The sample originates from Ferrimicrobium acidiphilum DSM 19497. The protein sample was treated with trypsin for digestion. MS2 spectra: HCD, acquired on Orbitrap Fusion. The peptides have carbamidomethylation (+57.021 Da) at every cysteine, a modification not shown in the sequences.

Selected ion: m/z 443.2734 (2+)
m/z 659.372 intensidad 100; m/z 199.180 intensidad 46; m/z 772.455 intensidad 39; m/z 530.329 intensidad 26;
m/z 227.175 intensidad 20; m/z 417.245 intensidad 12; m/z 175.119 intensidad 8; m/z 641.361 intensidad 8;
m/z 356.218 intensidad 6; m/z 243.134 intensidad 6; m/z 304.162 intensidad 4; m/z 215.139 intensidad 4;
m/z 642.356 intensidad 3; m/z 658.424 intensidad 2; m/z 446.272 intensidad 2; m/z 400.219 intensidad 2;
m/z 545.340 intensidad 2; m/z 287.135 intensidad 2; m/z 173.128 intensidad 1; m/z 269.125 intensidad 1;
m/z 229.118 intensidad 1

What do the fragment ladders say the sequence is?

The neutral mass calculated from the precursor m/z 443.2734 and charge 2+ is 884.532 Da.

y series, C-terminal end first, starting from the mass of water plus a proton (19.018):
y1 175.119: +156.101 = R
y2 304.162: +129.043 = E
y3 417.245: +113.083 = L/I
y4 530.329: +113.084 = L/I
y5 659.372: +129.043 = E
y6 772.455: +113.083 = L/I
Step from the last y ion to MH+: 113.08 = L/I

The b ions, taken from the N-terminus, build up from a proton (1.007):
b2 227.175: +226.168 = maybe L/I + L/I
b3 356.218: +129.043 = E

The matching peptide is ILEIIER; 884.533 Da is its calculated mass. The mass differences alone cannot distinguish L from I.

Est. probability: 99%
Labelled peaks:
- 175.119: y1
- 199.180: a2
- 215.139: internal LE-CO
- 227.175: b2
- 243.134: internal LE
- 287.135: y2-NH3
- 304.162: y2
- 356.218: b3
- 400.219: y3-NH3
- 417.245: y3
- 530.329: y4
- 641.361: y5-H2O
- 659.372: y5
- 772.455: y6